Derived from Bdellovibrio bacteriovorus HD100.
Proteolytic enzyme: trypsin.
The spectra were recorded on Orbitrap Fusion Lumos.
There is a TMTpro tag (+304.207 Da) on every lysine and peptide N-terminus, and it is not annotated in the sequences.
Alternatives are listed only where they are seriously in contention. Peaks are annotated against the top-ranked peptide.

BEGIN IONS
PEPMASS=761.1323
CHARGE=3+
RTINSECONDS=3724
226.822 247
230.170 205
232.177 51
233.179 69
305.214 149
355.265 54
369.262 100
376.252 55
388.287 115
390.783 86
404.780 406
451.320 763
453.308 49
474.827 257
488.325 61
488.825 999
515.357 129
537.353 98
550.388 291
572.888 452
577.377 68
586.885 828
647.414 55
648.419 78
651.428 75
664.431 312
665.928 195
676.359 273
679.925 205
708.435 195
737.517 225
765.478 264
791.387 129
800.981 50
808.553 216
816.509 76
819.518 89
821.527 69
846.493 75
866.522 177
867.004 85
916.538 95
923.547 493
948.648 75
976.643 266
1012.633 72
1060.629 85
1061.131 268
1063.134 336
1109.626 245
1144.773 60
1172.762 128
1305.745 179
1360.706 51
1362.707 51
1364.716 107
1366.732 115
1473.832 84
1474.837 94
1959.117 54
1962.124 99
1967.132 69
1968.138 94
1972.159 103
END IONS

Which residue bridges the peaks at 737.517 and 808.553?
The difference is 71.036, which corresponds to alanine (A), residue mass 71.037.

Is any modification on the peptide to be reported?
No.

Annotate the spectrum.
305.214 is cleaved tag; 369.262 is b(1)(2+); 404.780 is b(2)(2+); 451.320 is y(1); 453.308 is b(3)(2+); 488.825 is b(4)(2+); 537.353 is b(5)(2+); 550.388 is y(2); 586.885 is b(6)(2+); 664.431 is y(3); 679.925 is b(7)(2+); 708.435 is b(8)(2+); 737.517 is b(1); 765.478 is y(4); 808.553 is b(2); 866.522 is y(5); 923.547 is y(6); 948.648 is a(4); 976.643 is b(4); 1109.626 is y(7); 1144.773 is a(6); 1172.762 is b(6); 1305.745 is y(9); 1473.832 is y(11); 1474.837 is y(11)+i

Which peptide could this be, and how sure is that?
1. KAPAPVWGTTNVK (high, 99%)